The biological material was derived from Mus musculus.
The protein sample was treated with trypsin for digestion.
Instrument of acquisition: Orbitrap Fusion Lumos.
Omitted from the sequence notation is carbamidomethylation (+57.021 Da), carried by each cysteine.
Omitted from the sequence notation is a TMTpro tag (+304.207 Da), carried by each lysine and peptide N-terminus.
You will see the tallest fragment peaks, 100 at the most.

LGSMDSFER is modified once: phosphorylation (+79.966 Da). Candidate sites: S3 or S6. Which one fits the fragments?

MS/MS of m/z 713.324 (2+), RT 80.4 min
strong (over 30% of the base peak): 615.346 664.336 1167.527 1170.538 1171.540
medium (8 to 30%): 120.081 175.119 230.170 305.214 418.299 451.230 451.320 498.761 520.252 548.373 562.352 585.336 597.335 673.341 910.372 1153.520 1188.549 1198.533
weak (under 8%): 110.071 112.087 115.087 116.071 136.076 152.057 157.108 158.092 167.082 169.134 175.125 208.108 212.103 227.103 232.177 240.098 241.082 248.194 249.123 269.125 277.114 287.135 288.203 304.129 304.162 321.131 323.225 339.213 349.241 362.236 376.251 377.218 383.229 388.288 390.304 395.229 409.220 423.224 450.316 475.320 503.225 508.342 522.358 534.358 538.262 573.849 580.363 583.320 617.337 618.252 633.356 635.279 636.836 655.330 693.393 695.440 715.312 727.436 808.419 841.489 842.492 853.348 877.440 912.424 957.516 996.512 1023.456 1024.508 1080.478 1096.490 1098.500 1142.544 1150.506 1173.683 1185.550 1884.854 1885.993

It is S6, and not S3, that fits b3 at 562.352, b4 at 693.393 and b5 at 808.419. The site is S6, that is, LGSMDS(+79.97)FER.

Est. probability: 0.99
Marked peaks: 112.09 Imm-R-NH3 | 120.08 Imm-F | 157.11 y1-H2O | 158.09 y1-NH3 | 175.12 y1 | 287.14 y2-NH3 | 304.16 y2 | 305.21 whole tag | 390.30 a1 | 418.30 b1 | 451.23 y3 | 475.32 b2 | 520.25 y4-H3PO4 | 534.36 a3 | 562.35 b3 | 635.28 y5-H3PO4 | 664.34 p-H3PO4++ | 693.39 b4 | 808.42 b5 | 853.35 y7-H3PO4 | 877.44 b6-H3PO4 | 910.37 y8-H3PO4 | 1024.51 b7-H3PO4